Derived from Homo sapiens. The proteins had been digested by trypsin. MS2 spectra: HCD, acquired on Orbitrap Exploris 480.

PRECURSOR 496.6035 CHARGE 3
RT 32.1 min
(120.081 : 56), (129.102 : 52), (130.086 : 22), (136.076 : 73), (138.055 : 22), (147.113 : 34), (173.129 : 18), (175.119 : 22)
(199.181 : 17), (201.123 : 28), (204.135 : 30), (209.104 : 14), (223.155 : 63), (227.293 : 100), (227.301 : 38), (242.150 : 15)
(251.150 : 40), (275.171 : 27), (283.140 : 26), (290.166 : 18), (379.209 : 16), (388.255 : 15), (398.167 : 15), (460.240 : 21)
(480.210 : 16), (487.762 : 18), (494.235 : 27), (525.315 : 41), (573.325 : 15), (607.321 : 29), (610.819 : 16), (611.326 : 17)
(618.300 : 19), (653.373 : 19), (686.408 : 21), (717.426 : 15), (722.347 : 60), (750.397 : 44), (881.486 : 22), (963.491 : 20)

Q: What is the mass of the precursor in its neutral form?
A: 1486.789 Da, found by subtracting 1.00728 from the m/z and multiplying the difference by 3.

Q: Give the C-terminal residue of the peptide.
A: Lysine [K].

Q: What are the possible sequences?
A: HIQN[+0.9840]IDIQHLAGK
Chance of being right: 95%

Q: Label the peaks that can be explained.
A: 147.113 y1 | 204.135 y2 | 275.171 y3 | 388.255 y4 | 525.315 y5 | 653.373 y6 | 881.486 y8 | 251.150 b2 | 379.209 b3 | 494.235 b4 | 607.321 b5 | 722.347 b6 | 963.491 b8 | 129.102 y1-H2O | 130.086 y1-NH3 | 610.819 y11-NH3^2+ | 223.155 a2 | 242.150 internal IQ | 611.326 y11-NH3^2+ iso1

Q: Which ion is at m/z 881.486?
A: Peak m/z 881.486 -> y8: the last 8 residues (DIQHLAGK), charge 1+.